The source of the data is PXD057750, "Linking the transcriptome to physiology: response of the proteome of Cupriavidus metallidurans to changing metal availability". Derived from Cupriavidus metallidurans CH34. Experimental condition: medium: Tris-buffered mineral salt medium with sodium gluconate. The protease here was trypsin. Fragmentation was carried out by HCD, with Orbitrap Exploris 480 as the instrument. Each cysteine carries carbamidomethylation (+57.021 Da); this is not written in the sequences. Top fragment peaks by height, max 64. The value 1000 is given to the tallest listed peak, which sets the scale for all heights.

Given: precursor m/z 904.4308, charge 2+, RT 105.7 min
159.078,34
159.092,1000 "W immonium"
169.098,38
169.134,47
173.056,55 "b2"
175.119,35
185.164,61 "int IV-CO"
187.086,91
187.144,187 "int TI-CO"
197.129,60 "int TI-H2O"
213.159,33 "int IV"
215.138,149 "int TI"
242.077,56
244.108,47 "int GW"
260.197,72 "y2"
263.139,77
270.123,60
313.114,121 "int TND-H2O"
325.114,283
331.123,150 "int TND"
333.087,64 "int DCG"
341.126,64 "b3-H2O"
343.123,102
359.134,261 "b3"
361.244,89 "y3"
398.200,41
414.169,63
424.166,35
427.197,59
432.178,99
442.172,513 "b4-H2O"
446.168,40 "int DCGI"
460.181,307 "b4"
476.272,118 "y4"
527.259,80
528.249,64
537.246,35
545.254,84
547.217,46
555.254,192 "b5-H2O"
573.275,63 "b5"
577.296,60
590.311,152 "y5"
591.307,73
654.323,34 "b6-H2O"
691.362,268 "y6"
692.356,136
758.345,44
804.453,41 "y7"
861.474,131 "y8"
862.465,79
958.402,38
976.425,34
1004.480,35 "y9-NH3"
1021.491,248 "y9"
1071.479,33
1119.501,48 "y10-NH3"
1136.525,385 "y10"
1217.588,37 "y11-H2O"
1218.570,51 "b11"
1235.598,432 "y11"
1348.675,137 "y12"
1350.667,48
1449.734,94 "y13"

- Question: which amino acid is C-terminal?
  The residue is lysine (K).

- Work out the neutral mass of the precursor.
  Using (m/z − 1.00728) × 2, the mass is 1806.847 Da.

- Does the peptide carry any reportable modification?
  None to report.

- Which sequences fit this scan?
    DGWTIVDCGITNDTIK: 99%